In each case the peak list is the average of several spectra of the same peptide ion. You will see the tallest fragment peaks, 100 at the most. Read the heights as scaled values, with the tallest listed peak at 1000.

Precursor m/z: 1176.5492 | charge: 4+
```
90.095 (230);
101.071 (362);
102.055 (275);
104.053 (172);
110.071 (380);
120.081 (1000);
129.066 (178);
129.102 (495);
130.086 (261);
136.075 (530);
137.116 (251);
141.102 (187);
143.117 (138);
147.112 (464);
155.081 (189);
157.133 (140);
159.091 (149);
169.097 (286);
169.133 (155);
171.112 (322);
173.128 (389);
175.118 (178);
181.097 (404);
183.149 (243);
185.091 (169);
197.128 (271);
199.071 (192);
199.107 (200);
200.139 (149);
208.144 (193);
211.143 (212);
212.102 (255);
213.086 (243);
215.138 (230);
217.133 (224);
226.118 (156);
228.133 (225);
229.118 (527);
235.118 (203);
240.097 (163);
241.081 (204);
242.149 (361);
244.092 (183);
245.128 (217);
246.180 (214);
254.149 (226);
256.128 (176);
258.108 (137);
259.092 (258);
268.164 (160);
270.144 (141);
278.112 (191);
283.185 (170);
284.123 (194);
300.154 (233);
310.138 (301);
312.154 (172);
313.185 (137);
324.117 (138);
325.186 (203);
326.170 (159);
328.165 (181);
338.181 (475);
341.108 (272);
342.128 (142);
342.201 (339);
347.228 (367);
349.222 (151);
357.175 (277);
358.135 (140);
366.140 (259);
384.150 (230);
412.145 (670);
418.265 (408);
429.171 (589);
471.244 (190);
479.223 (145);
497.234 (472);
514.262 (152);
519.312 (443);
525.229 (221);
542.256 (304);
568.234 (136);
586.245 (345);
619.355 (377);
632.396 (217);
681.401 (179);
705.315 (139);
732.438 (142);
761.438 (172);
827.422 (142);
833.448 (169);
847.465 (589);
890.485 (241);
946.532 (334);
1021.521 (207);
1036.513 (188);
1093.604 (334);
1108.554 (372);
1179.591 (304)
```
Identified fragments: {"imm. Q": 101.07, "imm. E": 102.06, "imm. M": 104.05, "y1-H2O": 129.10, "y1-NH3": 130.09, "imm. Y": 136.08, "y1": 147.11, "b3": 244.09, "y2": 246.18, "internal QQA": 328.17, "b4-NH3": 341.11, "y3": 347.23, "b4": 358.14, "b5-NH3": 412.15, "y4": 418.27, "b5": 429.17, "a6": 514.26, "y5": 519.31, "b6-NH3": 525.23, "b6": 542.26, "y6": 632.40, "b7": 705.32, "y7": 761.44, "y8": 890.49, "y9": 1021.52, "y10": 1108.55, "y11": 1179.59}
ID: N(deam)GANAIYSGASEIATGNN(deam)DLSSRTEQQAASLEETAASMEQ(deam)LTATVK - about even or N(deam)GANAIYSGASEIATGN(deam)NDLSSRTEQQAASLEETAASMEQ(deam)LTATVK - about even
Protein match: Methyl-accepting chemotaxis protein I (tsr, P02942); Residues: 272-317

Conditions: The sample was sourced from Escherichia coli. These are HCD spectra.